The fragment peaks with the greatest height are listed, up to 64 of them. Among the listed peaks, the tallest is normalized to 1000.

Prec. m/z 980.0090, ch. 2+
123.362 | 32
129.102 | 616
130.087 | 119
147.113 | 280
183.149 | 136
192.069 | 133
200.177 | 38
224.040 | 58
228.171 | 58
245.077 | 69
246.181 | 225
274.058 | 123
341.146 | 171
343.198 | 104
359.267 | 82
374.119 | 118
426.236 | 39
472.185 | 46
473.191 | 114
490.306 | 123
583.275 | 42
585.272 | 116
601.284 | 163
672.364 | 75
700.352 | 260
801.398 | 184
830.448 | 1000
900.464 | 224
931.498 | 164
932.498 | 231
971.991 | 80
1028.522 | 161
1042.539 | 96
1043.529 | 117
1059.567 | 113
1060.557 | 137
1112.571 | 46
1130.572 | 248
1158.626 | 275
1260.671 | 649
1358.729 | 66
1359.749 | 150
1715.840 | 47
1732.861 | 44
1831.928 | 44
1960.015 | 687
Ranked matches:
#1 KVDEEVTVQTPGGEMLVK, probability 99%
Modified residues: none; Chemical formula: C84H143N21O30S; Theoretical neutral mass: 1958.0030 Da; Precursor error: +0.2 ppm; Bonds covered: 12 of 17; Neutral mass: 1958.003 Da
Ion assignments:
| m/z | ion |
|---|---|
| 830.45 | y(8) |
| 129.10 | y(1)-H2O |
| 147.11 | y(1) |
| 1158.63 | y(11) |
| 700.35 | b(6) |
| 246.18 | y(2) |
| 900.46 | b(8) |
| 801.40 | b(7) |
| 341.15 | PGGE internal |
| 931.50 | y(9) |
| 601.28 | b(5) |
| 1028.52 | b(9) |
| 490.31 | y(4) |
| 130.09 | y(1)-NH3 |
| 374.12 | DEE internal |
| 585.27 | PGGEML internal |
| 473.19 | VDEE internal |
| 1059.57 | y(10) |
| 343.20 | b(3) |
| 1042.54 | y(10)-NH3 |
| 359.27 | y(3) |
| 245.08 | DE internal |
| 1358.73 | y(13) |
| 228.17 | b(2) |
| 472.19 | PGGEM internal |
| 583.28 | b(5)-H2O |
| 426.24 | VQTP internal |
| 200.18 | a(2) |

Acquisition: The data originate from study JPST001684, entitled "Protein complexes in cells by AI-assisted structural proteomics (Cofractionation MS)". In terms of species, the sample is from Bacillus subtilis subsp. subtilis str. 168. enzyme=trypsin. Source instrument: Q Exactive.